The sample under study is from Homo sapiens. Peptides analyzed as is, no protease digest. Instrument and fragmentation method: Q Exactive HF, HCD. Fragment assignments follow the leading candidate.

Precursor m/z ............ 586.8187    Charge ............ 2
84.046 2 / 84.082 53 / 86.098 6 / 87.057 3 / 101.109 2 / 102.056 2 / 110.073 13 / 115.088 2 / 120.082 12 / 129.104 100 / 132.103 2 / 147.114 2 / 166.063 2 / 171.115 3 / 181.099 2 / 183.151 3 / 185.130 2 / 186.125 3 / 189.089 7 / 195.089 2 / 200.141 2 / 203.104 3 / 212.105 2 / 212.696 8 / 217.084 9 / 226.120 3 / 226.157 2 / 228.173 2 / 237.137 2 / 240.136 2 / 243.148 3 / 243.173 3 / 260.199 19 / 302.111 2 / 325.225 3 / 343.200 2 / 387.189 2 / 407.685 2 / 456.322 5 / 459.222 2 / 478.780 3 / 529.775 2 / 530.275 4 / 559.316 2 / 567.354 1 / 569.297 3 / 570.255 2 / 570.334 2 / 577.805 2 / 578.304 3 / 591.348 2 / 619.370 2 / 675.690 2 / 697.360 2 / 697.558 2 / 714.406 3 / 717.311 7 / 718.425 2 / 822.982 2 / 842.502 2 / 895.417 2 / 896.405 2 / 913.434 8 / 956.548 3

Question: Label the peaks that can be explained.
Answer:
84.046	Imm-E-H2O
84.082	Imm-K-NH3
86.098	Imm-L/I
87.057	Imm-N
101.109	Imm-K
102.056	Imm-E
132.103	y1
189.089	a2
217.084	b2
243.173	y2-NH3
260.199	y2
325.225	PVK internal
387.189	KEE internal
407.685	b7++
456.322	y4
459.222	b4
478.780	y8++
567.354	y5-H2O
570.255	b5-H2O
578.304	prec-NH3++
714.406	y6
717.311	b6
842.502	y7
895.417	b8-H2O
896.405	b8-NH3
913.434	b8
956.548	y8

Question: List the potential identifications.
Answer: SENKEEPVKL
Assignment confidence: 99%